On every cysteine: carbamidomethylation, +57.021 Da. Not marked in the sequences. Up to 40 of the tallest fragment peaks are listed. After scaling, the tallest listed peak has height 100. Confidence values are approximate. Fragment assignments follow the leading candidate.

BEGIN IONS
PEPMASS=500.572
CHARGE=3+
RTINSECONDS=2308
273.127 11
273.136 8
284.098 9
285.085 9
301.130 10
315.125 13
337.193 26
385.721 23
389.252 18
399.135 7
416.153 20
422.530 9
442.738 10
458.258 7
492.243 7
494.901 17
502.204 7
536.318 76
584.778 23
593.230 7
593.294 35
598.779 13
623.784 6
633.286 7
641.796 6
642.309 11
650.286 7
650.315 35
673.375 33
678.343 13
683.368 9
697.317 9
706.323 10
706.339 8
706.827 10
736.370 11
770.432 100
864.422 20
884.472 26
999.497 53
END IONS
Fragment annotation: y3 +TIR = 389.252, y4 +F = 536.318, y5 +H = 673.375, y5++ = 337.193, y6 +P = 770.432, y6++ = 385.721, y7 +N = 884.472, y7++ = 442.738, y8 +D = 999.497, y9++ +W = 593.294, y10++ +N = 650.315, b3 +AEN = 315.125, y9-NH3++ = 584.778, y10-NH3++ = 641.796, y11-NH3++ = 706.323, precursor-NH3+++ = 494.901, internal NW-CO = 273.136, internal NW = 301.130, internal NWD = 416.153, y11-NH3++ isotope = 706.827
First choice: AENWDNPHFTIR (0.99)
Modifications: none
Formula: C67H94N20O20
Calculated monoisotopic mass: 1498.6953 Da
Bond coverage: 8 of 11
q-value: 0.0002
Taxon: Candidatus Lokiarchaeum
Measured neutral mass: 1498.694 Da
Stretches of unproven order: A1-E2, T10-R12

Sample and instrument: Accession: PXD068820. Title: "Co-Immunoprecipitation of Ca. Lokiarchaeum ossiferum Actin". Source organism: Candidatus Lokiarchaeum ossiferum. Conditions of this sample: material: formaldehyde-crosslinked cell lysate; treatment: anti-Lokiactin antibody pull-down; extract: immunoprecipitation, on-bead digest. The protease here was trypsin. MS instrument: timsTOF HT.